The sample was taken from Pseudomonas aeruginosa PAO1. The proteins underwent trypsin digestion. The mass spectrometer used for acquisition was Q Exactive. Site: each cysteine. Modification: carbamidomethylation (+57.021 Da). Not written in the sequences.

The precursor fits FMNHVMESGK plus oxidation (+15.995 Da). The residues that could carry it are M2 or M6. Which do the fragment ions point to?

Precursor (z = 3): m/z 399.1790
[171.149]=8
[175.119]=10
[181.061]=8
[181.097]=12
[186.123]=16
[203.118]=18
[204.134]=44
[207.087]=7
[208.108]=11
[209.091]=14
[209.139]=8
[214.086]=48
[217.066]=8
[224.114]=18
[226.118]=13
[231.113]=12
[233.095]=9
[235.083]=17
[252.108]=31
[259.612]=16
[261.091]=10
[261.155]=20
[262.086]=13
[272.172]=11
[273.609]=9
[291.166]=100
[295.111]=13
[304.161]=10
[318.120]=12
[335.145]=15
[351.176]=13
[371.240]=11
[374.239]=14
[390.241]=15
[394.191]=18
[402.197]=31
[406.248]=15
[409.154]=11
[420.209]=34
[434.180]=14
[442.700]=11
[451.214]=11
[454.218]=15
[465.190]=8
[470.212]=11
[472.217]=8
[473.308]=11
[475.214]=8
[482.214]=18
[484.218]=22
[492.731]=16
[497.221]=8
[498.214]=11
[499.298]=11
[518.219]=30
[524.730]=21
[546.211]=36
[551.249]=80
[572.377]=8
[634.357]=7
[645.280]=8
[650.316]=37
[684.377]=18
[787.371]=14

Modification at M2 explains b4 at 546.211, y5 at 551.249 and y6 at 650.316; modification at M6 does not. Localized to M2: FM[Oxidation]NHVMESGK.

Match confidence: confident, 99%
Matched peaks:
mz,ion
204.134,y2 +GK
291.166,y3 +S
420.209,y4 +E
551.249,y5 +M
650.316,y6 +V
787.371,y7 +H
394.191,y7^2
451.214,y8^2 +N
524.730,y9^2 +M[Oxidation]
295.111,b2 +FM[Oxidation]
409.154,b3 +N
546.211,b4 +H
273.609,b4^2
645.280,b5 +V
186.123,y2-H2O
402.197,y4-H2O
442.700,y8-NH3^2
492.731,y9-CH4SO^2
231.113,b2-CH4SO
482.214,b4-CH4SO
518.219,a4
224.114,int(NH-CO)
233.095,int(ME-CO)
252.108,int(NH)
261.091,int(ME)
262.086,int(M[Oxidation]N)
351.176,int(NHV)
498.214,int(M[Oxidation]NHV)